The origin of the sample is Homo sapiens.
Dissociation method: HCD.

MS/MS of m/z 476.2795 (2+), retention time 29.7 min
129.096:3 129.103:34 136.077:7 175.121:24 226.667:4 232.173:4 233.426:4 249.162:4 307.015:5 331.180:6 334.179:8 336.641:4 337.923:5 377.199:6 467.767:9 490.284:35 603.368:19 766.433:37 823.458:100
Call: KGYILMAR 99%
Mods: none
Chemical formula: C43H74N12O10S
Cleavages seen: 6 of 7
Protein: Cathepsin K (CTSK, P43235)
Taxon: Homo sapiens
Observed mass: 950.544 Da
What each peak is: 175.12 y1 | 377.20 y3 | 490.28 y4 | 603.37 y5 | 766.43 y6 | 823.46 y7 | 331.18 b3-H2O | 467.77 p-NH3++ | 334.18 internal-GYI | 136.08 imm Y